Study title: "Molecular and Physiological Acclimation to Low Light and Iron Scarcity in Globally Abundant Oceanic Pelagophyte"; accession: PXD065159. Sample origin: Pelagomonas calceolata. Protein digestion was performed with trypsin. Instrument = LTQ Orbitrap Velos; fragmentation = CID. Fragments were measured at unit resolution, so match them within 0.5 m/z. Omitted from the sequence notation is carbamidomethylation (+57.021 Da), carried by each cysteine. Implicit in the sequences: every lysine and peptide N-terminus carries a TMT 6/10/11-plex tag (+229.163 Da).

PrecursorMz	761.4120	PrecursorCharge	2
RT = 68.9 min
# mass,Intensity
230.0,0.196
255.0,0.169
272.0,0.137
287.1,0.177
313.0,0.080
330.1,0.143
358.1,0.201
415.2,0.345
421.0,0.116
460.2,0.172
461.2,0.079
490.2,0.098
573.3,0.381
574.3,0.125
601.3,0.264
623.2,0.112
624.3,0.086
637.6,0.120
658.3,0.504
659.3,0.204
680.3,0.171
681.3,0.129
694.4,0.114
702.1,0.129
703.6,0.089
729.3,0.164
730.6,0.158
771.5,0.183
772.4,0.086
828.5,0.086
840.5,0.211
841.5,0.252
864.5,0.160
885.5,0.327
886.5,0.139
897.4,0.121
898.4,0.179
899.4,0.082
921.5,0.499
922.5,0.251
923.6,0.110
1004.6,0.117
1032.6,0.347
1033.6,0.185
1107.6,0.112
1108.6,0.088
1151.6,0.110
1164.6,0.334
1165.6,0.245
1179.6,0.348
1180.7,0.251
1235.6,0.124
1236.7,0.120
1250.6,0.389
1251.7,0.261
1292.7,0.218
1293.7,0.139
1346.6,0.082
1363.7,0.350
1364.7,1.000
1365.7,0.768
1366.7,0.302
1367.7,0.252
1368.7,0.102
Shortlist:
- GAGWGLGGFFAPR 99%
Modified residues: only the fixed ones | Calculated mass: 1520.8091 Da | Share of listed intensity explained: 52% | Bonds covered: 11 of 12 | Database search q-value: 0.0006 | Order taken from the database: P12-R13
Annotation: 287.1 (b1); 358.1 (b2); 415.2 (b3); 490.2 (y4); 573.3 (a4); 601.3 (b4); 658.3 (b5); 659.3 (b5 13C); 694.4 (y6); 771.5 (b6); 772.4 (b6 13C); 828.5 (b7); 864.5 (y8); 885.5 (b8); 886.5 (b8 13C); 921.5 (y9); 922.5 (y9 13C); 1004.6 (a9); 1032.6 (b9); 1033.6 (b9 13C); 1107.6 (y10); 1108.6 (y10 13C); 1151.6 (a10); 1164.6 (y11); 1165.6 (y11 13C); 1179.6 (b10); 1180.7 (b10 13C); 1235.6 (y12); 1236.7 (y12 13C); 1250.6 (b11); 1251.7 (b11 13C)